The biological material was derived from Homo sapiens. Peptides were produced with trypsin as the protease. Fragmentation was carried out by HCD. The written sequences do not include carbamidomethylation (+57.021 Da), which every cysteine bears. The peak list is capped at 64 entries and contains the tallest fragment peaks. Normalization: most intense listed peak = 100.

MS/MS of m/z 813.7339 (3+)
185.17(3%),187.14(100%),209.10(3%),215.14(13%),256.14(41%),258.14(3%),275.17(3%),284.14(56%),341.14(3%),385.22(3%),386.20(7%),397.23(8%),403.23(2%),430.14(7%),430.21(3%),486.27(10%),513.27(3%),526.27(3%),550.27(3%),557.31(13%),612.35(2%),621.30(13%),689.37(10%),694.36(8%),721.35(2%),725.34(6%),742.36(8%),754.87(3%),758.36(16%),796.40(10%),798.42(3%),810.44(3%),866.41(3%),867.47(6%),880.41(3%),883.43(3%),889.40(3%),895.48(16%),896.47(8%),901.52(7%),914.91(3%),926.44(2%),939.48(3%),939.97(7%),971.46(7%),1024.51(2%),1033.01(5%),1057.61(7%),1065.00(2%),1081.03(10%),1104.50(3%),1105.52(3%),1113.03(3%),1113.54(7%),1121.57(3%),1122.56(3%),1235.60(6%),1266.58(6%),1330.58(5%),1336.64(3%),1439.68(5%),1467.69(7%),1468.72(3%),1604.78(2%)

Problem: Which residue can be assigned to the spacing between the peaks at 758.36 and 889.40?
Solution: The difference is 131.04, which corresponds to methionine (M), residue mass 131.04.

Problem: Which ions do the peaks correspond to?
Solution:
275.17 y2 +QK
403.23 y3 +Q
550.27 y4 +M[+15.9949]
621.30 y5 +A
758.36 y6 +H
889.40 y7 +M
1104.50 y9 +NT
1330.58 y11 +PE
971.46 y16(2+)
1113.03 y18(2+) +PW
742.36 y18(3+)
215.14 b2 +TI
258.14 y2-NH3
385.22 y3-H2O
386.20 y3-NH3
557.31 y5-CH4SO
694.36 y6-CH4SO
926.44 y8-CH4SO
1266.58 y11-CH4SO
1081.03 y18-CH4SO(2+)
187.14 a2
341.14 int. PEN
397.23 int. IPW
526.27 int. PWLE
796.40 int. PWLENR
1113.54 y18(2+) 13C

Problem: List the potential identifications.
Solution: {"TIPWLENRVPENTMHAM[+15.9949]QQK": "99%"}